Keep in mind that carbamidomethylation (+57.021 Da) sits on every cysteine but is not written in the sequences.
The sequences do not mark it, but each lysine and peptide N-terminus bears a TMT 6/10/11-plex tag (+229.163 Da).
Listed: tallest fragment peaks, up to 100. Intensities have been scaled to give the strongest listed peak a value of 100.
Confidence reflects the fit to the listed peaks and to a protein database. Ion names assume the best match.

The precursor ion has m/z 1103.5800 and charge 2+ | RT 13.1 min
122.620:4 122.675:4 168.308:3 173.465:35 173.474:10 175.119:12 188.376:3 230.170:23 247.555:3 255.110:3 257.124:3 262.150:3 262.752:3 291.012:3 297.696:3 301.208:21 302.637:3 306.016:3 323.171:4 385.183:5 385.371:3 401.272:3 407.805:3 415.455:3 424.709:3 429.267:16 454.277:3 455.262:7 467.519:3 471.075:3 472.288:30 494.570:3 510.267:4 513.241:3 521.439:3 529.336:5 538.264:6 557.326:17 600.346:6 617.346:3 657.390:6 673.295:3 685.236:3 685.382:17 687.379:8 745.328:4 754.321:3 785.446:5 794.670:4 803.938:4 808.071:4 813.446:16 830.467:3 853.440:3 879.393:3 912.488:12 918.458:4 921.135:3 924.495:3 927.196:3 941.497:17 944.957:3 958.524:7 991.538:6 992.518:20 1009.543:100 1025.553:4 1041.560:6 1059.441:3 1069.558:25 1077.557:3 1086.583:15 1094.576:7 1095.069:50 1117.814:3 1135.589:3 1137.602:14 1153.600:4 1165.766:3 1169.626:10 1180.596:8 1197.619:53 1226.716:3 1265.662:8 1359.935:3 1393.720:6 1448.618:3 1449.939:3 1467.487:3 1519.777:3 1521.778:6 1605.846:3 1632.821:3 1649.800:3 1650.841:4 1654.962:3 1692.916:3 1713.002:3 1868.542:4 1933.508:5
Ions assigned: y1 +R at 175.119 | y2 +S at 262.150 | y4 +PL at 472.288 | y5 +Q at 600.346 | y6 +S at 687.379 | y8 +PQ at 912.488 | y9 +P at 1009.543 | y10 +Q at 1137.602 | y11 +Q at 1265.662 | y12 +Q at 1393.720 | y13 +Q at 1521.778 | b1 +A at 301.208 | b2 +Q at 429.267 | b3 +Q at 557.326 | b4 +Q at 685.382 | b5 +Q at 813.446 | b6 +Q at 941.497 | b7 +Q at 1069.558 | b8 +Q at 1197.619 | b11 +PPQ at 1519.777 | y4-H2O at 454.277 | y4-NH3 at 455.262 | y9-H2O at 991.538 | y9-NH3 at 992.518 | y14-NH3 at 1632.821 | b8-NH3 at 1180.596 | a2 at 401.272 | a4 at 657.390 | a5 at 785.446 | a7 at 1041.560 | a8 at 1169.626 | p-H2O^2+ at 1094.576 | p-NH3^2+ at 1095.069 | internal QQ at 257.124 | internal QPP at 323.171 | internal QQQ at 385.183 | internal QQQQ at 513.241 | internal PPQSQ at 538.264 | cleaved tag at 230.170
Suggested sequence: AQQQQQQQPPQSQPLSR - 99%
Modifications: only the fixed ones; Formula: C89[13C]4H153N30[15N]O31; Monoisotopic mass: 2205.1453 Da; Precursor error: +0.1 ppm; Cleavages seen: 14 of 16; Species: Chaetomium thermophilum; Order not shown by the fragments: P10-Q11, P14-L15

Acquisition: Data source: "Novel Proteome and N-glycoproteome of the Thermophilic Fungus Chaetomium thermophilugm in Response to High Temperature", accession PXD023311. The sample under study is from Thermochaetoides thermophila. Proteolytic enzyme: trypsin. How were the spectra acquired? On Q Exactive Plus, using HCD.